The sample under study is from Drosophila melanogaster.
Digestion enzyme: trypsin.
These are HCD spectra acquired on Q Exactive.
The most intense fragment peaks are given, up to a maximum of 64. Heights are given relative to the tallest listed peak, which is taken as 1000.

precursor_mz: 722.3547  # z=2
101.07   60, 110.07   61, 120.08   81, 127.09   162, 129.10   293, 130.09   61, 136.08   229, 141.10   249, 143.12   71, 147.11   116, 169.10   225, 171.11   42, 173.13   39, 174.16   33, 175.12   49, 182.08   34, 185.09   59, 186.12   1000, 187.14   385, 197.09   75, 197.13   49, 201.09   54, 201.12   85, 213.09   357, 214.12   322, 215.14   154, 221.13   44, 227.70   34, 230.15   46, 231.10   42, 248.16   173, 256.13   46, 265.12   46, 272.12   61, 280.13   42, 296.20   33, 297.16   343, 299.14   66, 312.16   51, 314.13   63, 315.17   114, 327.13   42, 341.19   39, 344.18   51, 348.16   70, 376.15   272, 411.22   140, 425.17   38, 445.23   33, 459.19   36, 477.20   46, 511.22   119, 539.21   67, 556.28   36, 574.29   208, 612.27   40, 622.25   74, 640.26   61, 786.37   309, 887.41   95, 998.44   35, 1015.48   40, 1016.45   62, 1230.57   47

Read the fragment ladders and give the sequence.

At charge 2+, a precursor m/z of 722.3547 gives a neutral mass of 1442.695 Da.

y ions read from the C-terminal end; the starting point is water plus a proton (19.018):
y1 147.11: +128.09 = K
y2 248.16: +101.05 = T
y3 411.22: +163.06 = Y
y4 574.29: +163.07 = Y
y6 786.37: +212.08 = a gap that may be D + P (this step gives no order)
y7 887.41: +101.04 = T
y8 1016.45: +129.04 = E
y10 1230.57: +214.12 = a gap that may be L/I + T (this step gives no order)
Step from the final y ion to the whole peptide (MH+): 213.13 = a gap that may be G + R (this step gives no order)

b-ion series, N-terminus onward, starting at 1.007 (a proton):
b2 214.12: +213.11 = a gap that may be G + R, or N + V (this step gives no order)
b3 315.17: +101.05 = T

Across the two ladders, b 315.17 to the complement of y 1016.45: 113.09 = L/I

Result: <213.11>TLET<212.08>YYTK, incomplete where a mass is shown. Any L could be I.

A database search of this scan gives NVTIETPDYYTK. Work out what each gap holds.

The gap of 213.11 is NV, calculated 213.111.
The gap of 212.08 is PD, calculated 212.080.
The peptide's calculated mass is 1442.693 Da.

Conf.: 99%
Fragment assignments:
| m/z | ion |
|---|---|
| 186.12 | a2 |
| 187.14 | int(TI-CO) |
| 213.09 | int(PD) |
| 297.16 | b3-H2O |
| 214.12 | b2 |
| 786.37 | y6 |
| 129.10 | y1-H2O |
| 376.15 | int(PDY) |
| 136.08 | Y immonium |
| 574.29 | y4 |
| 248.16 | y2 |
| 215.14 | int(TI) |
| 411.22 | y3 |
| 147.11 | y1 |
| 315.17 | b3 |
| 887.41 | y7 |
| 201.12 | int(VT) |
| 197.09 | b2-NH3 |
| 539.21 | int(PDYY) |
| 299.14 | int(YY-CO) |
| 314.13 | int(TPD) |
| 1016.45 | y8 |
| 640.26 | int(PDYYT) |
| 130.09 | y1-NH3 |
| 185.09 | int(PD-CO) |
| 344.18 | int(TIE) |
| 197.13 | int(TI-H2O) |
| 1230.57 | y10 |
| 230.15 | y2-H2O |
| 477.20 | int(TPDY) |
| 265.12 | int(YT) |
| 327.13 | int(YY) |
| 231.10 | int(ET) |
| 1015.48 | b9-H2O |
| 173.13 | int(VT-CO) |
| 556.28 | y4-H2O |
| 998.44 | y8-H2O |
| 445.23 | int(TIET) |